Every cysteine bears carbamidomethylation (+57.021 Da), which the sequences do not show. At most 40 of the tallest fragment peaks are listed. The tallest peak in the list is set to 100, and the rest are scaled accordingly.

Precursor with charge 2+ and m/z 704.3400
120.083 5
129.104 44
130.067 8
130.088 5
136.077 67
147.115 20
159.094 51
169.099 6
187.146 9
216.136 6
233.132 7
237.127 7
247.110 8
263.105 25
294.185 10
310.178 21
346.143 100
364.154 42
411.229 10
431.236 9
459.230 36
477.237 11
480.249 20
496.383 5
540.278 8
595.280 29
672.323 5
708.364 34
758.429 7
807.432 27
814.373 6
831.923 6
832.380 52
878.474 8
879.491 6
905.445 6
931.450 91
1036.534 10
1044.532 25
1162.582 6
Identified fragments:
ion	m/z
y1 +K	147.115
y2 +Y	310.178
y3 +T	411.229
y4 +E	540.278
y6 +EY	832.380
y7 +V	931.450
y8 +L	1044.532
b2 +(+42.01)-GY	263.105
b3 +T	364.154
b4 +L	477.237
y1-18	129.104
y1-17	130.088
y6-18	814.373
b3-18	346.143
b4-18	459.230
immonium Y	136.077
Top candidate: (+42.01)-GYTLVEYETYK (prob. 0.99)
Mods: acetylation on the N-terminus
Molecular formula: C66H94N12O22
Bond coverage: 8 of 10
Source protein: RNA-binding protein 8A (RBM8A, Q9Y5S9)
Protein positions: 115-125
Protein's organism: Homo sapiens

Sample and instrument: The sample comes from Homo sapiens. The peptides result from digestion with trypsin. The method of fragmentation was HCD.